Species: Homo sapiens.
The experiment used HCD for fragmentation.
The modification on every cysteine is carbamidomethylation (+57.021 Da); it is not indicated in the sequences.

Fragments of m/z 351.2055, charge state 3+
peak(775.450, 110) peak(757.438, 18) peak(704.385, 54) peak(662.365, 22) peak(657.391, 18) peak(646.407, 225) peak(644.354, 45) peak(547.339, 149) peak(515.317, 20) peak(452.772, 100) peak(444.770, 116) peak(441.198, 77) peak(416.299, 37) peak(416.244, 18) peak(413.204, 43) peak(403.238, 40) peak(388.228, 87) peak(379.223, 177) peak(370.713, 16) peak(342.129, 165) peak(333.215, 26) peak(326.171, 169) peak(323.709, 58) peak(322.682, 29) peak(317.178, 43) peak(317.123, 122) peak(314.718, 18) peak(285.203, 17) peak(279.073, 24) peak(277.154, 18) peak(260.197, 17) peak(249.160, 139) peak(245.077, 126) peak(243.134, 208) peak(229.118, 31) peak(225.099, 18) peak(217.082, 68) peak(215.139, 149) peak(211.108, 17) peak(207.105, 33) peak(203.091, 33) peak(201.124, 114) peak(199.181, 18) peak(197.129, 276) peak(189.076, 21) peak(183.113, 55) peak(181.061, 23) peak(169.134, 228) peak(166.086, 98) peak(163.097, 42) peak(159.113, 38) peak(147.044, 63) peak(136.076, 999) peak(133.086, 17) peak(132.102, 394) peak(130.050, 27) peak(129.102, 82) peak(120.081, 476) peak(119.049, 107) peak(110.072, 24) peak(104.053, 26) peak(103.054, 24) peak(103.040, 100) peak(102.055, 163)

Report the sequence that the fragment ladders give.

Charge 3+ and m/z 351.2055 put the neutral mass of the precursor at 1050.595 Da.

Take water plus a proton (19.018) as the start and read the y series from the C-terminus:
y1 132.102: +113.084 = L/I
y2 260.197: +128.095 = K
y3 416.299: +156.102 = R
y4 547.339: +131.040 = M
y5 646.407: +99.068 = V
y6 775.450: +129.043 = E
Mass difference, last y ion to MH+: 276.15 = a gap, perhaps L/I + Y

These singly charged ions give only part of the sequence: [276.15 Da]EVMRKL. Mass does not tell L from I, so L stands for either.

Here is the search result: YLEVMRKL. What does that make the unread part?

276.15: YL, 276.147 by calculation
The peptide's calculated mass is 1050.590 Da.

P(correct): 99%
Annotation: 132.102 = y1; 260.197 = y2; 416.299 = y3; 547.339 = y4; 646.407 = y5; 323.709 = y5++; 775.450 = y6; 388.228 = y6++; 444.770 = y7++; 277.154 = b2; 757.438 = y6-H2O; 379.223 = y6-H2O++; 249.160 = a2; 201.124 = EV-CO internal; 211.108 = EV-H2O internal; 215.139 = LE-CO internal; 229.118 = EV internal; 243.134 = LE internal; 285.203 = RK internal; 416.244 = MRK internal; 102.055 = imm(E); 104.053 = imm(M); 136.076 = imm(Y)